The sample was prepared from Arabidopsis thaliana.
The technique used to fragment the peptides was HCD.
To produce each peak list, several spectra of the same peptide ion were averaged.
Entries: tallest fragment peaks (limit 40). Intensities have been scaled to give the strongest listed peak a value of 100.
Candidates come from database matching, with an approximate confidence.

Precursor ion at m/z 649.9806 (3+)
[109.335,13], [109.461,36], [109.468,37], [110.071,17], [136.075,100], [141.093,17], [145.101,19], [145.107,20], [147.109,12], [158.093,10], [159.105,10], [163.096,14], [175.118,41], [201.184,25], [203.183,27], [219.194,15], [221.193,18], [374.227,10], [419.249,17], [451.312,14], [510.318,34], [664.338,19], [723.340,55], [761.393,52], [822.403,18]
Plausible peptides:
1. [iTRAQ8plex]-SSEDVYSDPGSTMLR, probability 90%
Calculated mass: 1946.9198 Da
Intensity explained: 48%
Bonds covered: 6 of 14
Protein: Probable glutamyl endopeptidase, chloroplastic (GEP, Q8VZF3)
Taxon: Arabidopsis thaliana
Labelled peaks:
136.075,Imm-Y
158.093,y1-NH3
175.118,y1
419.249,y3
664.338,y6
723.340,b4
761.393,y7
822.403,b5